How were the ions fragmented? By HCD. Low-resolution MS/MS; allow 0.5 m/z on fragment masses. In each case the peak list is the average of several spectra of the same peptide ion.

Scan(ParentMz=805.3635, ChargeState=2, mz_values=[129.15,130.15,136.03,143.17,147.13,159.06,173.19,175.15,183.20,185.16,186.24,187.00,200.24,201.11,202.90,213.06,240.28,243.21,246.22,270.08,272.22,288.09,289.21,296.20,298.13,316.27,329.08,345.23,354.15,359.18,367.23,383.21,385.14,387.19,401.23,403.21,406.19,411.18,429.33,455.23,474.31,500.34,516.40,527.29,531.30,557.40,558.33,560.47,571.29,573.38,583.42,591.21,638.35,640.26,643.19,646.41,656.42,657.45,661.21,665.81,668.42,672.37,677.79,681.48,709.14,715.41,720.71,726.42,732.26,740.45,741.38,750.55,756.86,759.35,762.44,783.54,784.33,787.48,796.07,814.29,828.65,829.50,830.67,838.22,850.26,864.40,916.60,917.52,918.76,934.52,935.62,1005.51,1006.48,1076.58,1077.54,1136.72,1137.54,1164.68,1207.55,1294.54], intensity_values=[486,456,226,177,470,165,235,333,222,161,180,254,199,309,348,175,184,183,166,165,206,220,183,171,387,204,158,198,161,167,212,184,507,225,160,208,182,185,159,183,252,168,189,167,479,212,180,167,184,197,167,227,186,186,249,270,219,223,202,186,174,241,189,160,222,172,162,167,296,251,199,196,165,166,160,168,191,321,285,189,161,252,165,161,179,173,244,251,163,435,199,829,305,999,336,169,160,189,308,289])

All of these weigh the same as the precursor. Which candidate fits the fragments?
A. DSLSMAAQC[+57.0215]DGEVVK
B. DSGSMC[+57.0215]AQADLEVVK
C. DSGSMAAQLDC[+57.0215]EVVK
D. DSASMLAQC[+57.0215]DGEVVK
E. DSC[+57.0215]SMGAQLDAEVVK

Answer: A

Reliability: 99%
Ion assignments: 129.15 -> y1-H2O, 147.13 -> y1, 175.15 -> a2, 185.16 -> b2-H2O, 202.90 -> b2, 246.22 -> y2, 288.09 -> a3, 298.13 -> b3-H2O, 316.27 -> b3, 345.23 -> y3, 385.14 -> b4-H2O, 403.21 -> b4, 474.31 -> y4, 531.30 -> y5, 646.41 -> y6, 934.52 -> y8, 935.62 -> y8 iso1, 1005.51 -> y9, 1006.48 -> y9 iso1, 1076.58 -> y10, 1077.54 -> y10 iso1, 1207.55 -> y11, 1294.54 -> y12